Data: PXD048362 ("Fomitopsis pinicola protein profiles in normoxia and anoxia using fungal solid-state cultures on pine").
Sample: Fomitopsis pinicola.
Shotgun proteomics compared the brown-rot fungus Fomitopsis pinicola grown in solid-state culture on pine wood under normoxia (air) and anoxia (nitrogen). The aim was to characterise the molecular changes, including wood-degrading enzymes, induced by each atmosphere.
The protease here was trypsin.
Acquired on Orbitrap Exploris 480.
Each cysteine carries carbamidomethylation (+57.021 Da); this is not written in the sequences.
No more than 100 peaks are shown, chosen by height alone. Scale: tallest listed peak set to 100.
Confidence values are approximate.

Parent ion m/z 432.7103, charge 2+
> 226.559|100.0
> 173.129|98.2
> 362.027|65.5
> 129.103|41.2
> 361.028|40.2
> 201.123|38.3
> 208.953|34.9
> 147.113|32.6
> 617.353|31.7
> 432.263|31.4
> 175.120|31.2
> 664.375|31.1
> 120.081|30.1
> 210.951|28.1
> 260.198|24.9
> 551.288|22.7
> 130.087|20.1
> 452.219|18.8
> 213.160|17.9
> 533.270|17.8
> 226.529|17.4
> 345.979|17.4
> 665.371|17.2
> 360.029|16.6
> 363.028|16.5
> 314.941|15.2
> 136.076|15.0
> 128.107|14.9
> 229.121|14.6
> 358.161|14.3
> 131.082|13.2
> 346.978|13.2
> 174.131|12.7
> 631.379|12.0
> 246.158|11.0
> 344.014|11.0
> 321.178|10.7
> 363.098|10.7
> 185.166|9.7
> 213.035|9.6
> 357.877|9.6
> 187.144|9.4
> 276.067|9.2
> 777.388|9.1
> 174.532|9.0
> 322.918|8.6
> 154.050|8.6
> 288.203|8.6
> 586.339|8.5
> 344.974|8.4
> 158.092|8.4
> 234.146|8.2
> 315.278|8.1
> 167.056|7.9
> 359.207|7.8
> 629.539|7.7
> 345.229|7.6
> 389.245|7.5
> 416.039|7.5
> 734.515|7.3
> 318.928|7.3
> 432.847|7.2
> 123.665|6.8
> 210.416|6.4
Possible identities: {"SCDIELK": "90%"}
PTMs: only the fixed ones
Formula: C35H61N9O14S
Monoisotopic mass: 863.4059 Da
Precursor error: +0.2 ppm
Intensity explained: 15%
Bonds covered: 6 of 6
Observed mass: 863.406 Da
Residues the ladder does not order: none
Peak labels:
y1-18 129.103
y1-17 130.087
y1 147.113
y2 260.198
b3 363.098
y3 389.245
y5 617.353
y6 777.388